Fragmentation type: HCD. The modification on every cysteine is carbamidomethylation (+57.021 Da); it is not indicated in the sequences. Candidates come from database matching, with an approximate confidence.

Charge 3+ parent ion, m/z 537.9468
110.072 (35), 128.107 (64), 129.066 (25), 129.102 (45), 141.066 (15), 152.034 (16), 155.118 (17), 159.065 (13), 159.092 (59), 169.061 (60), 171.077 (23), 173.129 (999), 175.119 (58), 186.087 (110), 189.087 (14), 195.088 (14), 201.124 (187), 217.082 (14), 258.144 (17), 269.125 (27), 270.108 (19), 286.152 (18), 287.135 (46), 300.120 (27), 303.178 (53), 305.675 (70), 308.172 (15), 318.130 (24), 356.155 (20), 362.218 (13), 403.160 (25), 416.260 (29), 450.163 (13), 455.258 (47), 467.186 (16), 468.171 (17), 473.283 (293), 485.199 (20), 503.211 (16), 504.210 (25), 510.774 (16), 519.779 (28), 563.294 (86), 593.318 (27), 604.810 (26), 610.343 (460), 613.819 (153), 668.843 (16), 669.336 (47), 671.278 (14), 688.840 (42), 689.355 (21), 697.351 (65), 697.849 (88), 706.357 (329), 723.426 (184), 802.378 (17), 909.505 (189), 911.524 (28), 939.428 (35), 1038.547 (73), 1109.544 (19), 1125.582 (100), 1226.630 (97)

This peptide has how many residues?
Peptide length = 14 residues.

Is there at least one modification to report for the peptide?
No, there is none to report.

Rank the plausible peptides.
TVGQTSEWIHGIQR [99%]

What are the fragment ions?
110.072 [imm. H]; 159.092 [imm. W]; 171.077 [internal TS-H2O]; 173.129 [a2+]; 175.119 [y1+]; 186.087 [internal GQ]; 189.087 [internal TS]; 195.088 [internal HG]; 201.124 [b2+]; 217.082 [internal SE]; 258.144 [b3+]; 269.125 [internal GQT-H2O]; 286.152 [y2-NH3+]; 287.135 [internal GQT]; 300.120 [internal TSE-H2O]; 303.178 [y2+]; 305.675 [y5++]; 308.172 [internal IHG]; 318.130 [internal TSE]; 362.218 [y6++]; 403.160 [internal SEW]; 416.260 [y3+]; 455.258 [y7++]; 473.283 [y4+]; 504.210 [internal TSEW]; 510.774 [y8-H2O++]; 519.779 [y8++]; 563.294 [y9++]; 593.318 [y5-NH3+]; 604.810 [y10-H2O++]; 610.343 [y5+]; 613.819 [y10++]; 668.843 [y11-H2O++]; 669.336 [y11-NH3++]; 697.351 [y12-H2O++]; 697.849 [y12-NH3++]; 706.357 [y12++]; 723.426 [y6+]; 909.505 [y7+]; 1038.547 [y8+]; 1125.582 [y9+]; 1226.630 [y10+]